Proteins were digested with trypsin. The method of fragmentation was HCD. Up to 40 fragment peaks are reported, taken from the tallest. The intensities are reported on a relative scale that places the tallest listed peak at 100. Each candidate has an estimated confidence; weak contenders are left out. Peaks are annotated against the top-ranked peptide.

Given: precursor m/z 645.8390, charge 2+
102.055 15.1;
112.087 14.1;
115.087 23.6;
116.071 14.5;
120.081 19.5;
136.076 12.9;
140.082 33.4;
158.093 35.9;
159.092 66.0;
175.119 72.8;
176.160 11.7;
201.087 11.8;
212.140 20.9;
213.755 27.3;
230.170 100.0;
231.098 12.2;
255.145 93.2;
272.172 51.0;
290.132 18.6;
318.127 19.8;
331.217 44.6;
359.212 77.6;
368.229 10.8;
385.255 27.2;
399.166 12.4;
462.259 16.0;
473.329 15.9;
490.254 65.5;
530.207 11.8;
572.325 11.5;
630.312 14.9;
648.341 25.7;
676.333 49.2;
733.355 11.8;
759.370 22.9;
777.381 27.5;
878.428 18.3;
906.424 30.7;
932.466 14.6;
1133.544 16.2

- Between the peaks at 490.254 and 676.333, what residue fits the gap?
  The peaks are 186.079 apart, matching tryptophan (W) with residue mass 186.079.

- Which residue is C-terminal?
  R, that is, arginine.

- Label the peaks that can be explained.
  imm(E) 102.055; imm(R-NH3) 112.087; y1-NH3 158.093; imm(W) 159.092; y1 175.119; intact tag 230.170; internal-TE 231.098; y2-NH3 255.145; y2 272.172; internal-MW-CO 290.132; internal-MW 318.127; a1 331.217; b1 359.212; y3-NH3 368.229; y3 385.255; a2 462.259; b2 490.254; a3 648.341; b3 676.333; b4-H2O 759.370; b4 777.381; a5 878.428; b5 906.424; y7 932.466

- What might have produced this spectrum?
  (+229.16)-EMWTELPR
Estimated confidence: 0.99

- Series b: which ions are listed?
  b1, b2, b3, b4 and b5.

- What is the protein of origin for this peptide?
  Probable small nuclear ribonucleoprotein Sm D2 (SmD2, Q9VI10), residues 71 to 78.

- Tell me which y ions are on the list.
  y1, y2, y3 and y7.